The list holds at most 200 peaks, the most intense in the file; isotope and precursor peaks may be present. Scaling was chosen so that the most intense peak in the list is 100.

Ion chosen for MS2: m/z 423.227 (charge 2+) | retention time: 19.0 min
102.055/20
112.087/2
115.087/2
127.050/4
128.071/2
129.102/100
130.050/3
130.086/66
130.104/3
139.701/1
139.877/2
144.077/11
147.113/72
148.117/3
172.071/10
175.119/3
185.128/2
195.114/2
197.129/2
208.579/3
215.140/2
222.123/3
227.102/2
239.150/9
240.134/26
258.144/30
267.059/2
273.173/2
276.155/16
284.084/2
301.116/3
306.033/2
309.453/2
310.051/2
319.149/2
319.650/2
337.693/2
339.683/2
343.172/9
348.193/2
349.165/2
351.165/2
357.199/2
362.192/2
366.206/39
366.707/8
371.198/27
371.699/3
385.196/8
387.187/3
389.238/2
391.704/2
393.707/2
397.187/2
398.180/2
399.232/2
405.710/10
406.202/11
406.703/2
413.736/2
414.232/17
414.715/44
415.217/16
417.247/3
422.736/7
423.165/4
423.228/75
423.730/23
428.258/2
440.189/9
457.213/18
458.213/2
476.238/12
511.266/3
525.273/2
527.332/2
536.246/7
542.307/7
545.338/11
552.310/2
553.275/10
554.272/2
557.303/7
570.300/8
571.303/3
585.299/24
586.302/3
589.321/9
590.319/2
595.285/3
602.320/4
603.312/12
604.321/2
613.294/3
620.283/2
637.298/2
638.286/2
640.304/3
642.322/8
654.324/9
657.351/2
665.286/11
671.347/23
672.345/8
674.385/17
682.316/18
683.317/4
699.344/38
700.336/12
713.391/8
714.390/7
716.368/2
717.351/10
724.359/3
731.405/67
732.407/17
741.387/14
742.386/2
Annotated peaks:
- 102.06: imm(E)
- 112.09: imm(R-NH3)
- 129.10: y1-H2O
- 130.09: y1-NH3
- 130.10: y1-H2O iso1
- 144.08: a2
- 147.11: y1
- 148.12: y1 iso1
- 172.07: b2
- 258.14: y2-H2O
- 273.17: y4^2+
- 276.16: y2
- 284.08: b3-NH3
- 301.12: b3
- 337.69: y5^2+
- 343.17: internal GER
- 357.20: y6-H2O^2+
- 366.21: y6^2+
- 366.71: y6^2+ iso1
- 389.24: y3
- 399.23: internal ERI
- 414.72: precursor-NH3^2+
- 415.22: precursor-NH3^2+ iso1
- 423.23: precursor^2+
- 423.73: precursor^2+ iso1
- 440.19: b4-NH3
- 457.21: b4
- 458.21: b4 iso1
- 527.33: y4-H2O
- 542.31: a5
- 545.34: y4
- 553.28: b5-NH3
- 570.30: b5
- 571.30: b5 iso1
- 657.35: y5-NH3
- 671.35: a6
- 672.35: a6 iso1
- 674.39: y5
- 682.32: b6-NH3
- 683.32: b6-NH3 iso1
- 699.34: b6
- 713.39: y6-H2O
- 714.39: y6-H2O iso1
- 731.41: y6
- 732.41: y6 iso1
Sequence: NGERIEK [0.99]
Formula: C34H60N12O13
Theoretical neutral mass: 844.4403 Da
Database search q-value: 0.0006
From protein: Beta-2-microglobulin (B2M, P61769)
Residues: 62-68
Observed mass: 844.439 Da

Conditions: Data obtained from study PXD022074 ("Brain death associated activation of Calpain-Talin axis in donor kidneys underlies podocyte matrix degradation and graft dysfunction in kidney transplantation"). Species sampled: Homo sapiens. Sample conditions: run type: fraction series; material: kidney cortex biopsy, pooled; fraction: gel slice 23. Protease: trypsin. Run on Q Exactive HF.